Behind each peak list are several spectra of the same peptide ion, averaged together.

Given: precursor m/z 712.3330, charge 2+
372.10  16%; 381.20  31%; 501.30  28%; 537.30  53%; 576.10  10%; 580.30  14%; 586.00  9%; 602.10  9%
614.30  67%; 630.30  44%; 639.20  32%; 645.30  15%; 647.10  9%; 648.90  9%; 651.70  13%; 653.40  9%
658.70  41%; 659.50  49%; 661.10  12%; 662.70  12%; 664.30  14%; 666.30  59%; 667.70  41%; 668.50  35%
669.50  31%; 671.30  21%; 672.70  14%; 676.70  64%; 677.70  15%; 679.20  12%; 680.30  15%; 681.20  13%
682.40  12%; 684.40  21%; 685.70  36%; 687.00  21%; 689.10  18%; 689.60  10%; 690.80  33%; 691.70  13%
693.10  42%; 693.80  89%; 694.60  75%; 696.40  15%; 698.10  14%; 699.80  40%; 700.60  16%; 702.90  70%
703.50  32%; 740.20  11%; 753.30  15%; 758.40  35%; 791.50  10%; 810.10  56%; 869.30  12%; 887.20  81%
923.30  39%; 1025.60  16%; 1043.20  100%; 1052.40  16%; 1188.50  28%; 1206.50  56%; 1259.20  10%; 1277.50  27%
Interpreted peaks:
- 381.20: y4
- 537.30: y6 +GV
- 666.30: y7 +E
- 753.30: y8 +S
- 810.10: y9 +G
- 923.30: y10 +L
- 1052.40: y11 +E
- 372.10: b3 +IEE
- 501.30: b4 +E
- 614.30: b5 +L
- 671.30: b6 +G
- 758.40: b7 +S
- 887.20: b8 +E
- 1206.50: b11 +GVY
- 1277.50: b12 +A
- 653.40: b6-H2O
- 740.20: b7-H2O
- 869.30: b8-H2O
- 1025.60: b10-H2O
- 1188.50: b11-H2O
- 703.50: prec-H2O^2+
Best candidate: IEEELGSEGVYAGA
Probability: 0.99
Molecular formula: C61H94N14O25; Intensity explained: 37%; Cleavages seen: 9 of 13; Protein: Enolase 1-1 (eno101, P40370); Position in protein: 415-428

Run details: Taxon: Schizosaccharomyces pombe. The fragmentation method was CID. Fragment m/z values are accurate only to about 0.5.